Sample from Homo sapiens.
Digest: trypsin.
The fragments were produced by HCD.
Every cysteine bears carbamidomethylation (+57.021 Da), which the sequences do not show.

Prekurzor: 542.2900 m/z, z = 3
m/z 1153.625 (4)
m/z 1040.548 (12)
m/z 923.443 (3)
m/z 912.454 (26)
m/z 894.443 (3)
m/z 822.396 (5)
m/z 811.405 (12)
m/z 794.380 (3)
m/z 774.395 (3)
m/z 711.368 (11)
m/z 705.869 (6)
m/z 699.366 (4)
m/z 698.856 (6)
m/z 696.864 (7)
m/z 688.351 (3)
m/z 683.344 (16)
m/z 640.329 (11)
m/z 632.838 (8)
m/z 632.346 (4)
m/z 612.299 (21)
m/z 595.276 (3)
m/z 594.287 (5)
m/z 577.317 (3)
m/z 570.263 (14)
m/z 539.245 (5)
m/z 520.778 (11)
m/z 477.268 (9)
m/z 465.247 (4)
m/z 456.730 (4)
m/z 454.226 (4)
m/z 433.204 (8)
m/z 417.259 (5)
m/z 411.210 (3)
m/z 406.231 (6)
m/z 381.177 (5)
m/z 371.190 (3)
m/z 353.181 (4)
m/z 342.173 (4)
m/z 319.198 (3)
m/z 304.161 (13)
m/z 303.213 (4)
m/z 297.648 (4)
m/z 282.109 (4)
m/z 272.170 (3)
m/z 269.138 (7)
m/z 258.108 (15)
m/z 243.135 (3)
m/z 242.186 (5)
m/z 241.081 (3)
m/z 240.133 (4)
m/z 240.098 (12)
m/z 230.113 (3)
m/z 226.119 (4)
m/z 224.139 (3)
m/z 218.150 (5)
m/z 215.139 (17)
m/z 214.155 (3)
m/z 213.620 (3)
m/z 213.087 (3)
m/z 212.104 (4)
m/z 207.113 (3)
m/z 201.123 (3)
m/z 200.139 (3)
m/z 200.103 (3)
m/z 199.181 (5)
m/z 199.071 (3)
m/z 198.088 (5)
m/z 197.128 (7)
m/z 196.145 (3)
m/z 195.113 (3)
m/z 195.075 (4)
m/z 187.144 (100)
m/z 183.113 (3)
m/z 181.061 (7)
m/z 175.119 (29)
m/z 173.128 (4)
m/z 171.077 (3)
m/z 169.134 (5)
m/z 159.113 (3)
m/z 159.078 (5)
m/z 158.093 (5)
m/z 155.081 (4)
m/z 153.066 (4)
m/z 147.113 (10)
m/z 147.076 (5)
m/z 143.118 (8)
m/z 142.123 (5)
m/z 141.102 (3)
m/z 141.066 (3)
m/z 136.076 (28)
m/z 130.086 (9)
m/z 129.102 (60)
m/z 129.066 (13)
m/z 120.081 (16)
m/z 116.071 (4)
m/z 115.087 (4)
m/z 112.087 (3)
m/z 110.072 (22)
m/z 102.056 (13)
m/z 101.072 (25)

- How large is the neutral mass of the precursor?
  Using (m/z − 1.00728) × 3, the mass is 1623.848 Da.

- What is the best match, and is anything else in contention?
  TIEQIKTQLHEER
How sure: 0.90

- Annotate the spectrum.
  101.072 imm. Q | 102.056 imm. E | 110.072 imm. H | 112.087 imm. R-NH3 | 158.093 y1-NH3 | 175.119 y1 | 187.144 a2 | 197.128 b2-H2O | 212.104 int TQ-H2O | 215.139 b2 | 230.113 int TQ | 240.098 int EQ-H2O | 242.186 int IK | 243.135 int IE | 258.108 int EQ | 304.161 y2 | 353.181 int IEQ-H2O | 371.190 int IEQ | 433.204 y3 | 454.226 b4-H2O | 456.730 y7(2+) | 520.778 y8(2+) | 570.263 y4 | 577.317 y9(2+) | 632.346 y10-H2O(2+) | 632.838 y10-NH3(2+) | 683.344 y5 | 696.864 y11-H2O(2+) | 705.869 y11(2+) | 794.380 y6-NH3 | 811.405 y6 | 894.443 y7-H2O | 912.454 y7 | 1040.548 y8 | 1153.625 y9

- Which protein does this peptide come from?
  Thyroid receptor-interacting protein 11 (TRIP11, Q15643), residues 971 to 983.

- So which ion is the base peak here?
  The peak at m/z 187.144 is a2: the first 2 residues (TI), charge 1+, minus CO.